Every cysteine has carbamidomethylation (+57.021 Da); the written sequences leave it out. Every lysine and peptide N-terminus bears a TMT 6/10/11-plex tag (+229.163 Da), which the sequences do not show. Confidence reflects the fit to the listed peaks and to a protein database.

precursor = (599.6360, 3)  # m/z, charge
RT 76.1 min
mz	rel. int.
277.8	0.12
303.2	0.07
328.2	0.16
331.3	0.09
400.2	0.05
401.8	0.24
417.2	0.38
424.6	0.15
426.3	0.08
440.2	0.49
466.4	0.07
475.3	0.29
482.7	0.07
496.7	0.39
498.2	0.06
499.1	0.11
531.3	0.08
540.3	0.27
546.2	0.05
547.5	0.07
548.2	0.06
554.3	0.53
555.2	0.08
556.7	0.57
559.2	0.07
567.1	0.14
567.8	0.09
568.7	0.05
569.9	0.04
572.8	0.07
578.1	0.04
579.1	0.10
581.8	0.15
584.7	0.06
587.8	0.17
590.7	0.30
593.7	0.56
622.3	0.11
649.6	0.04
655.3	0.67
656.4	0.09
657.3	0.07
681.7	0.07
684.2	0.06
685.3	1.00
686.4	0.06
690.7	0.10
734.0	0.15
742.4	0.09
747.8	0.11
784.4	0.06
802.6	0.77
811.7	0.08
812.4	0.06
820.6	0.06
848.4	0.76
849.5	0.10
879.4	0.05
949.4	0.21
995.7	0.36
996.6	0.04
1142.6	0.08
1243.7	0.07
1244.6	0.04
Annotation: 277.8 (y5^2) | 328.2 (y6^2) | 331.3 (b1) | 401.8 (y7^2) | 417.2 (y4) | 466.4 (y8-H2O^2) | 475.3 (y8^2) | 498.2 (b7^2) | 554.3 (y5) | 555.2 (y5 13C) | 556.7 (y9^2) | 593.7 (prec-H2O^3) | 622.3 (b9^2) | 655.3 (y6) | 656.4 (y6 13C) | 685.3 (y12^2 or b5) | 690.7 (b10^2) | 734.0 (y13^2) | 747.8 (b11^2) | 784.4 (y7-H2O) | 802.6 (y7) | 811.7 (b13^2) | 848.4 (b6) | 849.5 (b6 13C) | 949.4 (y8) | 1142.6 (b8) | 1243.7 (b9) | 1244.6 (b9 13C)
Potential peptides:
1. TPAGEYFFTHNGAR - 0.99
Modifications: only the fixed ones; Elemental formula: C79[13C]4H118N21[15N]O23; Theoretical neutral mass: 1795.8845 Da; Intensity explained: 64%; Backbone bonds with an ion: 9 of 13; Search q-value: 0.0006

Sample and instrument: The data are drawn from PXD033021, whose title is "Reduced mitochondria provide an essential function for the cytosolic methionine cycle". Organism of origin: Paratrimastix pyriformis. Experimental condition: material: cells; tmt channels: differential centrifugation subcellular fractions (LOPIT). Proteolysis: trypsin. The measurements used Orbitrap Fusion as the mass spectrometer and CID for fragmentation. Fragment masses are of low resolution, good to about 0.5 m/z.